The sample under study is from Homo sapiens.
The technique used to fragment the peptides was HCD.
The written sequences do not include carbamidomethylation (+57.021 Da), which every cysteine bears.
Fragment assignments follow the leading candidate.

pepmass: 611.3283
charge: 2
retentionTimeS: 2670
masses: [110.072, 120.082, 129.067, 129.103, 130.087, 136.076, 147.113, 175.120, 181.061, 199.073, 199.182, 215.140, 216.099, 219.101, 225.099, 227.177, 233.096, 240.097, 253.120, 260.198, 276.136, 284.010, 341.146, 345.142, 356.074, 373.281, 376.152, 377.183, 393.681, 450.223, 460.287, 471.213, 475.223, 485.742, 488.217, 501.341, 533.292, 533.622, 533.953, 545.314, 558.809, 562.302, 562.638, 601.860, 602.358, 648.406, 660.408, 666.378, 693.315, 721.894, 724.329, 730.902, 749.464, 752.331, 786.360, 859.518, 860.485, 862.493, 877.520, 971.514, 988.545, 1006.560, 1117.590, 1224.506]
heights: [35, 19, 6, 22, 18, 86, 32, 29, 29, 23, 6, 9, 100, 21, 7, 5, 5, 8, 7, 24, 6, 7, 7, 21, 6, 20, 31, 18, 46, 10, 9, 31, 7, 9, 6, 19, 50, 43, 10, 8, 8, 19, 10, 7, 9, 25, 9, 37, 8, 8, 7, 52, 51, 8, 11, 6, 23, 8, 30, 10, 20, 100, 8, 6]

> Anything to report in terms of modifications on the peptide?
Negative.

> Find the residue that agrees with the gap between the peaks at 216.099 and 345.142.
A gap of 129.043 fits glutamate (E), residue mass 129.043.

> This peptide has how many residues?
10 residues long.

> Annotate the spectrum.
147.113 (y1 +K) | 260.198 (y2 +L) | 373.281 (y3 +L) | 501.341 (y4 +Q) | 648.406 (y5 +F) | 749.464 (y6 +T) | 877.520 (y7 +Q) | 1006.560 (y8 +E) | 216.099 (b2 +SQ) | 345.142 (b3 +E) | 129.103 (y1-H2O) | 130.087 (y1-NH3) | 860.485 (y7-NH3) | 988.545 (y8-H2O) | 1117.590 (y9-NH3) | 558.809 (y9-H2O++) | 199.073 (b2-NH3) | 199.182 (int LL-CO) | 227.177 (int LL) | 276.136 (int FQ) | 377.183 (int QTF) | 120.082 (Imm-F)

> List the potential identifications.
SQEQTFQLLK - 0.99

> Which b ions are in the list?
b2 and b3.

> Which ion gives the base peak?
m/z 1006.560 is y8: the last 8 residues (EQTFQLLK), charge 1+.

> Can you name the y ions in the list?
y1, y2, y3, y4, y5, y6, y7 and y8.